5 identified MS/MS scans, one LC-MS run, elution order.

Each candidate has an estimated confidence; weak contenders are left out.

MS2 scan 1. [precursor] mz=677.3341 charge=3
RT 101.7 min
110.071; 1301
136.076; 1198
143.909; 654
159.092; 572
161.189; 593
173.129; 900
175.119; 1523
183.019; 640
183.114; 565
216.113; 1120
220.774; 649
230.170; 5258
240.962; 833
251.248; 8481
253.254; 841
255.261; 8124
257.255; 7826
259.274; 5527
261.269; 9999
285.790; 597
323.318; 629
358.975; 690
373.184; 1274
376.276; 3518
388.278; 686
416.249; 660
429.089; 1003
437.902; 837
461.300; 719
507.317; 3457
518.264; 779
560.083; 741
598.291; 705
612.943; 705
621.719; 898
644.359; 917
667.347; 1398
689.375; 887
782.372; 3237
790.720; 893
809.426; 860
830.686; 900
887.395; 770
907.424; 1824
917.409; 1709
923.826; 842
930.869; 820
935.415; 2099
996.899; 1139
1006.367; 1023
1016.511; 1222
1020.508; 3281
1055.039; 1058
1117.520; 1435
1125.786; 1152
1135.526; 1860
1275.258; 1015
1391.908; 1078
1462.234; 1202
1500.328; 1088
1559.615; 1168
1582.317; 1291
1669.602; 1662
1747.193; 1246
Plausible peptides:
1. ESRPAGYSSLSIDC(+57.02)MK(+229.16) 99%
Measured neutral mass: 2028.980 Da; Order not fixed by the main ion series: E1-R3, P4-G6, Y7-S9, L10-S11
Annotation:
110.071; 1301 "n/a"
136.076; 1198 "immonium Y"
143.909; 654 "n/a"
159.092; 572 "n/a"
161.189; 593 "n/a"
173.129; 900 "n/a"
175.119; 1523 "n/a"
183.019; 640 "n/a"
183.114; 565 "n/a"
216.113; 1120 "n/a"
220.774; 649 "n/a"
230.170; 5258 "whole tag"
240.962; 833 "n/a"
251.248; 8481 "n/a"
253.254; 841 "n/a"
255.261; 8124 "n/a"
257.255; 7826 "n/a"
259.274; 5527 "n/a"
261.269; 9999 "n/a"
285.790; 597 "n/a"
323.318; 629 "n/a"
358.975; 690 "n/a"
373.184; 1274 "b3"
376.276; 3518 "y1"
388.278; 686 "n/a"
416.249; 660 "n/a"
429.089; 1003 "n/a"
437.902; 837 "n/a"
461.300; 719 "n/a"
507.317; 3457 "y2"
518.264; 779 "n/a"
560.083; 741 "n/a"
598.291; 705 "b6"
612.943; 705 "n/a"
621.719; 898 "n/a"
644.359; 917 "n/a"
667.347; 1398 "y3"
689.375; 887 "n/a"
782.372; 3237 "y4"
790.720; 893 "n/a"
809.426; 860 "n/a"
830.686; 900 "n/a"
887.395; 770 "n/a"
907.424; 1824 "a9"
917.409; 1709 "b9-H2O"
923.826; 842 "n/a"
930.869; 820 "n/a"
935.415; 2099 "b9"
996.899; 1139 "n/a"
1006.367; 1023 "n/a"
1016.511; 1222 "n/a"
1020.508; 3281 "n/a"
1055.039; 1058 "n/a"
1117.520; 1435 "b11-H2O"
1125.786; 1152 "n/a"
1135.526; 1860 "b11"
1275.258; 1015 "n/a"
1391.908; 1078 "n/a"
1462.234; 1202 "n/a"
1500.328; 1088 "n/a"
1559.615; 1168 "n/a"
1582.317; 1291 "n/a"
1669.602; 1662 "n/a"
1747.193; 1246 "n/a"

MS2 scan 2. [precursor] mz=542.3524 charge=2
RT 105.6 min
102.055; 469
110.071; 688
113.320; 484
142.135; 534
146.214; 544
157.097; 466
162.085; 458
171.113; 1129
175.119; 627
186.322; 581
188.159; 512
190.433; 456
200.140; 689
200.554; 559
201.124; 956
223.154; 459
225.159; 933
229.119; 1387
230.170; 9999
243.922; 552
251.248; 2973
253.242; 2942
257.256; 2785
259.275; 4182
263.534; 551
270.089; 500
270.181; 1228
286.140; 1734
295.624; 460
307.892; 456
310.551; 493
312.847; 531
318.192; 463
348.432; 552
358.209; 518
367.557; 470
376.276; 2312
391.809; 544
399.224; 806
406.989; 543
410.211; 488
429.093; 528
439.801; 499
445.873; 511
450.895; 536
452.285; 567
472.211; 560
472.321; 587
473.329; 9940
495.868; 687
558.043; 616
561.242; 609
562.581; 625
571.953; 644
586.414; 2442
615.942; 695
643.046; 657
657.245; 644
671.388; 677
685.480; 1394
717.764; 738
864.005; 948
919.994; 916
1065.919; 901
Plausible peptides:
1. IGVEVLPK(+229.16) 99%
Measured neutral mass: 1082.690 Da; Order not fixed by the main ion series: I1-G2
Annotation:
102.055; 469 "immonium E"
110.071; 688 "n/a"
113.320; 484 "n/a"
142.135; 534 "n/a"
146.214; 544 "n/a"
157.097; 466 "n/a"
162.085; 458 "n/a"
171.113; 1129 "b2"
175.119; 627 "n/a"
186.322; 581 "n/a"
188.159; 512 "n/a"
190.433; 456 "n/a"
200.140; 689 "n/a"
200.554; 559 "n/a"
201.124; 956 "n/a"
223.154; 459 "n/a"
225.159; 933 "n/a"
229.119; 1387 "n/a"
230.170; 9999 "whole tag"
243.922; 552 "n/a"
251.248; 2973 "n/a"
253.242; 2942 "n/a"
257.256; 2785 "n/a"
259.275; 4182 "n/a"
263.534; 551 "n/a"
270.089; 500 "n/a"
270.181; 1228 "b3"
286.140; 1734 "int GVE"
295.624; 460 "n/a"
307.892; 456 "n/a"
310.551; 493 "n/a"
312.847; 531 "n/a"
318.192; 463 "n/a"
348.432; 552 "n/a"
358.209; 518 "n/a"
367.557; 470 "n/a"
376.276; 2312 "y1"
391.809; 544 "n/a"
399.224; 806 "b4"
406.989; 543 "n/a"
410.211; 488 "n/a"
429.093; 528 "n/a"
439.801; 499 "n/a"
445.873; 511 "n/a"
450.895; 536 "n/a"
452.285; 567 "n/a"
472.211; 560 "n/a"
472.321; 587 "n/a"
473.329; 9940 "y2"
495.868; 687 "n/a"
558.043; 616 "n/a"
561.242; 609 "n/a"
562.581; 625 "n/a"
571.953; 644 "n/a"
586.414; 2442 "y3"
615.942; 695 "n/a"
643.046; 657 "n/a"
657.245; 644 "n/a"
671.388; 677 "n/a"
685.480; 1394 "y4"
717.764; 738 "n/a"
864.005; 948 "n/a"
919.994; 916 "n/a"
1065.919; 901 "n/a"

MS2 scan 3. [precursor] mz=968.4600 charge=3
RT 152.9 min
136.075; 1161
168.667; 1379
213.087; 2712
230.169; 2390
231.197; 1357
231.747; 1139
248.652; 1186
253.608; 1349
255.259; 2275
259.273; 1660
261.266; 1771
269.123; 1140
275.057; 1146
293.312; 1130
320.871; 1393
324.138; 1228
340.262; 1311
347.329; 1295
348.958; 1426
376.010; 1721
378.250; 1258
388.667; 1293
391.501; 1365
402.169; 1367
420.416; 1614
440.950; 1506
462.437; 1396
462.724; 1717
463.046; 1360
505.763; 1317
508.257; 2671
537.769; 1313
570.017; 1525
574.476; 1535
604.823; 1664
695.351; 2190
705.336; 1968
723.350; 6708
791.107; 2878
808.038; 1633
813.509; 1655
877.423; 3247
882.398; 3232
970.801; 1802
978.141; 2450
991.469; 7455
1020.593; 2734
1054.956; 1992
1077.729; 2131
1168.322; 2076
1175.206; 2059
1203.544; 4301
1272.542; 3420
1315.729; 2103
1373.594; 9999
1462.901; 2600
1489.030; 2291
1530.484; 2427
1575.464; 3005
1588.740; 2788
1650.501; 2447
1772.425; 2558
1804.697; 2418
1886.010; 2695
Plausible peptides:
1. (+229.16)-YN(+0.98)GGTPGNPDLTITDFQTNNAGSYR 90%
Measured neutral mass: 2902.358 Da; Order not fixed by the main ion series: Y1-N2, G3-T5, P6-G7, P9-D10, L11-I13, D15-Q17, T18-R25
Annotation:
136.075; 1161 "immonium Y"
168.667; 1379 "n/a"
213.087; 2712 "n/a"
230.169; 2390 "whole tag"
231.197; 1357 "n/a"
231.747; 1139 "n/a"
248.652; 1186 "n/a"
253.608; 1349 "n/a"
255.259; 2275 "n/a"
259.273; 1660 "n/a"
261.266; 1771 "n/a"
269.123; 1140 "int PGN"
275.057; 1146 "n/a"
293.312; 1130 "n/a"
320.871; 1393 "n/a"
324.138; 1228 "n/a"
340.262; 1311 "n/a"
347.329; 1295 "n/a"
348.958; 1426 "n/a"
376.010; 1721 "n/a"
378.250; 1258 "n/a"
388.667; 1293 "n/a"
391.501; 1365 "n/a"
402.169; 1367 "n/a"
420.416; 1614 "n/a"
440.950; 1506 "n/a"
462.437; 1396 "n/a"
462.724; 1717 "n/a"
463.046; 1360 "n/a"
505.763; 1317 "n/a"
508.257; 2671 "b2"
537.769; 1313 "n/a"
570.017; 1525 "n/a"
574.476; 1535 "n/a"
604.823; 1664 "n/a"
695.351; 2190 "a5"
705.336; 1968 "b5-H2O"
723.350; 6708 "b5"
791.107; 2878 "n/a"
808.038; 1633 "n/a"
813.509; 1655 "n/a"
877.423; 3247 "b7"
882.398; 3232 "y8"
970.801; 1802 "n/a"
978.141; 2450 "n/a"
991.469; 7455 "b8"
1020.593; 2734 "n/a"
1054.956; 1992 "n/a"
1077.729; 2131 "n/a"
1168.322; 2076 "n/a"
1175.206; 2059 "n/a"
1203.544; 4301 "b10"
1272.542; 3420 "y11"
1315.729; 2103 "n/a"
1373.594; 9999 "y12"
1462.901; 2600 "n/a"
1489.030; 2291 "n/a"
1530.484; 2427 "n/a"
1575.464; 3005 "n/a"
1588.740; 2788 "n/a"
1650.501; 2447 "n/a"
1772.425; 2558 "n/a"
1804.697; 2418 "n/a"
1886.010; 2695 "n/a"

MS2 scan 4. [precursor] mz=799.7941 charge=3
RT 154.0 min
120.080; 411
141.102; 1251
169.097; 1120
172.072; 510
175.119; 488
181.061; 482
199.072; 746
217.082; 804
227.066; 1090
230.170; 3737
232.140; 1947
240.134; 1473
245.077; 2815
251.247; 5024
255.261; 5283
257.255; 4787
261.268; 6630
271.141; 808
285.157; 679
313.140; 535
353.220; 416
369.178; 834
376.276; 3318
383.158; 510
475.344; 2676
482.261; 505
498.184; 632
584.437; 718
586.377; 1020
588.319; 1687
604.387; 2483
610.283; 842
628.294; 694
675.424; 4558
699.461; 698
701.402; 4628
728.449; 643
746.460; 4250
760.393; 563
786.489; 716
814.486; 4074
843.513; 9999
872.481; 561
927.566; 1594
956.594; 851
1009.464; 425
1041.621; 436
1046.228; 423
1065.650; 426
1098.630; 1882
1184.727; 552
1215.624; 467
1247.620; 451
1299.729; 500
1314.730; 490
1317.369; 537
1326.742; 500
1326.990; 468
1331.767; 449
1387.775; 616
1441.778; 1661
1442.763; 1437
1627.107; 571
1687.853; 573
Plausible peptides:
1. EDVGNLILK(+229.16)DDLPAAEVK(+229.16) 98%
Measured neutral mass: 2396.360 Da; Order not fixed by the main ion series: E1-D2, V3-L6, I7-D10
Annotation:
120.080; 411 "n/a"
141.102; 1251 "n/a"
169.097; 1120 "n/a"
172.072; 510 "n/a"
175.119; 488 "n/a"
181.061; 482 "n/a"
199.072; 746 "n/a"
217.082; 804 "a2"
227.066; 1090 "b2-H2O"
230.170; 3737 "whole tag"
232.140; 1947 "n/a"
240.134; 1473 "int PAA"
245.077; 2815 "b2"
251.247; 5024 "n/a"
255.261; 5283 "n/a"
257.255; 4787 "n/a"
261.268; 6630 "n/a"
271.141; 808 "int VGN"
285.157; 679 "int GNL"
313.140; 535 "n/a"
353.220; 416 "int LPAA"
369.178; 834 "int PAAE"
376.276; 3318 "y1"
383.158; 510 "b4-H2O"
475.344; 2676 "y2"
482.261; 505 "n/a"
498.184; 632 "b5-NH3"
584.437; 718 "int ILK(+229.16)"
586.377; 1020 "y3-H2O"
588.319; 1687 "int K(+229.16)DD"
604.387; 2483 "y3"
610.283; 842 "b6-H2O"
628.294; 694 "b6"
675.424; 4558 "y4"
699.461; 698 "int ILK(+229.16)D"
701.402; 4628 "int LK(+229.16)DD"
728.449; 643 "y5-H2O"
746.460; 4250 "y5"
760.393; 563 "n/a"
786.489; 716 "n/a"
814.486; 4074 "n/a"
843.513; 9999 "y6"
872.481; 561 "n/a"
927.566; 1594 "n/a"
956.594; 851 "y7"
1009.464; 425 "n/a"
1041.621; 436 "n/a"
1046.228; 423 "n/a"
1065.650; 426 "n/a"
1098.630; 1882 "n/a"
1184.727; 552 "n/a"
1215.624; 467 "n/a"
1247.620; 451 "n/a"
1299.729; 500 "n/a"
1314.730; 490 "n/a"
1317.369; 537 "n/a"
1326.742; 500 "b10"
1326.990; 468 "n/a"
1331.767; 449 "n/a"
1387.775; 616 "n/a"
1441.778; 1661 "b11"
1442.763; 1437 "n/a"
1627.107; 571 "n/a"
1687.853; 573 "n/a"

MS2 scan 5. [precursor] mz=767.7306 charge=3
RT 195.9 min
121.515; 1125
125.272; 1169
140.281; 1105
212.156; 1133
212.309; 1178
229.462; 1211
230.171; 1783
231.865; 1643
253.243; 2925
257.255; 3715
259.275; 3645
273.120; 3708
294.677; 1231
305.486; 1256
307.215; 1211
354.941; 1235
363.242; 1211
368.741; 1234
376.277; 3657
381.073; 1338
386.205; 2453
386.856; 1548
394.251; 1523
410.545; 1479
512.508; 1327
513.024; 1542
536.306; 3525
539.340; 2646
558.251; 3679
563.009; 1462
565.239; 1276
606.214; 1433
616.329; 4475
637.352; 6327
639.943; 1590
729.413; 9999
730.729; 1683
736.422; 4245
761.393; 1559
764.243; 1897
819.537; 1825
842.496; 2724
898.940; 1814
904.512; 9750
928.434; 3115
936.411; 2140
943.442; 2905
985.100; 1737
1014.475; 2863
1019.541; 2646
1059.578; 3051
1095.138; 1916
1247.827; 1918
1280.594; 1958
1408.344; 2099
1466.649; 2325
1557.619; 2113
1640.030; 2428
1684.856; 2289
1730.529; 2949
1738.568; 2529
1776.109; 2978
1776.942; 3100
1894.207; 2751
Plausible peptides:
1. (+229.16)-WAELITDEVADEC(+57.02)YK(+229.16) as its M+1 isotope 90%
Measured neutral mass: 2300.170 Da (M+1 peak); Order not fixed by the main ion series: W1-E3, T6-V9, D11-C13
Annotation:
121.515; 1125 "n/a"
125.272; 1169 "n/a"
140.281; 1105 "n/a"
212.156; 1133 "n/a"
212.309; 1178 "n/a"
229.462; 1211 "n/a"
230.171; 1783 "whole tag"
231.865; 1643 "n/a"
253.243; 2925 "n/a"
257.255; 3715 "n/a"
259.275; 3645 "n/a"
273.120; 3708 "n/a"
294.677; 1231 "n/a"
305.486; 1256 "n/a"
307.215; 1211 "n/a"
354.941; 1235 "n/a"
363.242; 1211 "n/a"
368.741; 1234 "n/a"
376.277; 3657 "y1"
381.073; 1338 "n/a"
386.205; 2453 "n/a"
386.856; 1548 "n/a"
394.251; 1523 "n/a"
410.545; 1479 "n/a"
512.508; 1327 "n/a"
513.024; 1542 "n/a"
536.306; 3525 "n/a"
539.340; 2646 "y2"
558.251; 3679 "n/a"
563.009; 1462 "n/a"
565.239; 1276 "n/a"
606.214; 1433 "n/a"
616.329; 4475 "b3"
637.352; 6327 "n/a"
639.943; 1590 "n/a"
729.413; 9999 "b4"
730.729; 1683 "n/a"
736.422; 4245 "n/a"
761.393; 1559 "precursor-H2O(3+)"
764.243; 1897 "n/a"
819.537; 1825 "n/a"
842.496; 2724 "b5"
898.940; 1814 "n/a"
904.512; 9750 "n/a"
928.434; 3115 "n/a"
936.411; 2140 "n/a"
943.442; 2905 "y5"
985.100; 1737 "n/a"
1014.475; 2863 "y6"
1019.541; 2646 "n/a"
1059.578; 3051 "n/a"
1095.138; 1916 "n/a"
1247.827; 1918 "n/a"
1280.594; 1958 "n/a"
1408.344; 2099 "n/a"
1466.649; 2325 "n/a"
1557.619; 2113 "n/a"
1640.030; 2428 "n/a"
1684.856; 2289 "n/a"
1730.529; 2949 "n/a"
1738.568; 2529 "n/a"
1776.109; 2978 "n/a"
1776.942; 3100 "n/a"
1894.207; 2751 "n/a"

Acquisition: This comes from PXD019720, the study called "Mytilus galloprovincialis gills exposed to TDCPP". The sample under study is from Mytilus galloprovincialis. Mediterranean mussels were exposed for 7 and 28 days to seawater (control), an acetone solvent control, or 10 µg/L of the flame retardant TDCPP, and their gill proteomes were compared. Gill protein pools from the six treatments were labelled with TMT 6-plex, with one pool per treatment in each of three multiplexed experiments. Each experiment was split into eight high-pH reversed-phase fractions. Sample details: run type: fraction series; material: gills; mixed conditions: control, solvent control (acetone) and TDCPP 10 µg/L at 7 and 28 days; extract: high pH reversed-phase peptide fraction; fraction: fraction 3. The digesting enzyme was trypsin. Instrument | LTQ Orbitrap Elite.